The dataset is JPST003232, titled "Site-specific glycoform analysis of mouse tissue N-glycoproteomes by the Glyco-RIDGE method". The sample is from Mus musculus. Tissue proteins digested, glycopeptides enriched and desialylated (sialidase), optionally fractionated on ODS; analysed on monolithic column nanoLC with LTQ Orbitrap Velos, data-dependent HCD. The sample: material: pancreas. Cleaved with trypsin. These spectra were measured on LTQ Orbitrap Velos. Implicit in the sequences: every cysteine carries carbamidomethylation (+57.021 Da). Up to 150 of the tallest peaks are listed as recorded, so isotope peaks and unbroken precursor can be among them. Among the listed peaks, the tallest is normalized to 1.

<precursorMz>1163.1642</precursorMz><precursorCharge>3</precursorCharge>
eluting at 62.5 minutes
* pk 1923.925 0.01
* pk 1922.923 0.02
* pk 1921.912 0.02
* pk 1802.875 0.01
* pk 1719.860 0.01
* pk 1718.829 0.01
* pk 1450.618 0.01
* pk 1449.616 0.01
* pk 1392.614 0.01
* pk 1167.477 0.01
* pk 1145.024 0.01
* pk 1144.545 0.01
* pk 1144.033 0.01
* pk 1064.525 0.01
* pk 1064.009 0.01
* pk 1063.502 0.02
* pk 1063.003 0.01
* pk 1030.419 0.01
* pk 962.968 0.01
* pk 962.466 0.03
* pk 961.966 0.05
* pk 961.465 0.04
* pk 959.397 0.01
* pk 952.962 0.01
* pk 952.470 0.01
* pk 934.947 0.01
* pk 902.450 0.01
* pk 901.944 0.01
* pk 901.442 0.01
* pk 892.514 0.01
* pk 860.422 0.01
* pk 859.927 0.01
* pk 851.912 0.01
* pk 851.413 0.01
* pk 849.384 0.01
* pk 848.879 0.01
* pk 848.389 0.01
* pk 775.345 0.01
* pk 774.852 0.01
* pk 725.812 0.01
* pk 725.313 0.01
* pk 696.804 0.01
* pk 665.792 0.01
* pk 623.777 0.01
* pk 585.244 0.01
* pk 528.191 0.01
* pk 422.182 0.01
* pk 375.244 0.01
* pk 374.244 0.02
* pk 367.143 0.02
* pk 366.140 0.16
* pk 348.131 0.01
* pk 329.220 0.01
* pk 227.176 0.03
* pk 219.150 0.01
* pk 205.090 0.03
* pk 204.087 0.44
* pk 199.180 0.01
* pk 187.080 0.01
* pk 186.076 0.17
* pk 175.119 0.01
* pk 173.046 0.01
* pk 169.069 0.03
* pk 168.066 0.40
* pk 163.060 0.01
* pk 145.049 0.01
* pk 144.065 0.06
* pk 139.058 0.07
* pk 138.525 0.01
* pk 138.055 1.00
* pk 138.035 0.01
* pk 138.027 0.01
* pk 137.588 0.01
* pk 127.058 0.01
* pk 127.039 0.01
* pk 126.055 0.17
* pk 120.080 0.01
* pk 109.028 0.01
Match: no peptide assigned
Observed mass: 3486.471 Da